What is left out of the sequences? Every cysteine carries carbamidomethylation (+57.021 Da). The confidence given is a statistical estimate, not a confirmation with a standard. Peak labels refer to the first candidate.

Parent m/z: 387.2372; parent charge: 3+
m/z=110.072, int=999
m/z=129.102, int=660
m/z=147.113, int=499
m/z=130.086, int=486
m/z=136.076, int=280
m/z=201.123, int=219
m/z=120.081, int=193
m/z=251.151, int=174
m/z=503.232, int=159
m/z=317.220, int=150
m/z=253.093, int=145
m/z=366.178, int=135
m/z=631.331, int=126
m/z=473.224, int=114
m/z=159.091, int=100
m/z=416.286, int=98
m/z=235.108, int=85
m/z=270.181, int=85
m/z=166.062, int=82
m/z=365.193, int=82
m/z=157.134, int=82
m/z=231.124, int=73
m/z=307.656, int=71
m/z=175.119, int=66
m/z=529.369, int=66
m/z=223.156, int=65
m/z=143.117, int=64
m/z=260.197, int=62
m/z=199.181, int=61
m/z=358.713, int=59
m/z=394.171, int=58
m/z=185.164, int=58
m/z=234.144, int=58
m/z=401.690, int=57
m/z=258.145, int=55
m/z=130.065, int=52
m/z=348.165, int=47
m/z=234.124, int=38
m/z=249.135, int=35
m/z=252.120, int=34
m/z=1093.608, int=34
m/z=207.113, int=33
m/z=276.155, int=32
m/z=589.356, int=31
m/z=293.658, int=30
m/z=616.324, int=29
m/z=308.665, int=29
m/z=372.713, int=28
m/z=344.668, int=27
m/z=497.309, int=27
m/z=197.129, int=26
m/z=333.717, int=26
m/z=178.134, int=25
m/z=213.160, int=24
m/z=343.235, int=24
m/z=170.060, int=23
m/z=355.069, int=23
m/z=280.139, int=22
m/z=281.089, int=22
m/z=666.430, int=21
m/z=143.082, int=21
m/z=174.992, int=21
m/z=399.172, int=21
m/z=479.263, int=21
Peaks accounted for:
110.072: immonium H
129.102: y1-H2O
130.086: y1-NH3
147.113: y1
185.164: internal-LV-CO
213.160: internal-LV
223.156: internal-IH-CO
249.135: b2-NH3
251.151: internal-IH
253.093: internal-HD
260.197: y2
270.181: internal-LVG
307.656: b5-NH3++
317.220: y3
333.717: y6++
366.178: internal-HDI
372.713: b6++
416.286: y4
479.263: internal-DIHL
503.232: internal-HDIH
529.369: y5
631.331: b5
666.430: y6
Leading candidate: KHDIHLVGIK
Estimated confidence: 99%
Elemental formula: C53H90N16O13
Calculated mass: 1158.6873 Da
Error: +2.1 ppm
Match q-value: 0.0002
From protein: proton-translocating NAD(P)(+) transhydrogenase (TPE_1738, S5ZNP3)
Precursor neutral mass: 1158.690 Da

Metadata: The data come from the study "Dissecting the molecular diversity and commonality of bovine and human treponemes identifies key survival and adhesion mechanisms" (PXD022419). Experimental condition: organism: Treponema pedis; material: cell pellet. enzyme=trypsin. Mass spectrometer: Q Exactive.